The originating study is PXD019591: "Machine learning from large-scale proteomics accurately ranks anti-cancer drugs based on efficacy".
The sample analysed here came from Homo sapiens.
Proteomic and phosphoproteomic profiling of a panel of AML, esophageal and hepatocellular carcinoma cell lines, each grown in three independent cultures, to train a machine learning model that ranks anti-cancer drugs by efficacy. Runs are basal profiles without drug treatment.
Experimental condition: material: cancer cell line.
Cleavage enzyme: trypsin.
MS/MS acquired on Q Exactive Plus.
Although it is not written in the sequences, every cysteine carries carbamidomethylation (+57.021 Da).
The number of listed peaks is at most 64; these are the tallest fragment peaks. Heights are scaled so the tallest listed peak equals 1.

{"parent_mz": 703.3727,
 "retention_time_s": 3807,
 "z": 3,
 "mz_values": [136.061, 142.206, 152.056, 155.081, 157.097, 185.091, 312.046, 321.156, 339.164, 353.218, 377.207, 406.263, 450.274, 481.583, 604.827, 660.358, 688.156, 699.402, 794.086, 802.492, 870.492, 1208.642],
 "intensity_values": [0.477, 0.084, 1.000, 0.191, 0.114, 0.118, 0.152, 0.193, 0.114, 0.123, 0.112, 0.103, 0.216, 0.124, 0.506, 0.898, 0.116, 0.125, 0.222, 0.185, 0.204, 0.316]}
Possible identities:
1. GS[+79.9663]PLLGPVVPGPSPIPSVTEK (90%)
Mods: phosphorylation on S2; Formula: C93H155N22O31P; Error: -0.2 ppm; Backbone bonds with an ion: 4 of 20; Protein's organism: Homo sapiens; Observed mass: 2107.096 Da
Fragment annotation: 155.081 GP internal, 157.097 PS-CO internal, 185.091 PS internal, 339.164 PGPS internal, 353.218 GPVV internal, 377.207 y3, 450.274 b5-H3PO4, 604.827 y12++, 660.358 y6, 802.492 b9-H3PO4, 870.492 y8, 1208.642 y12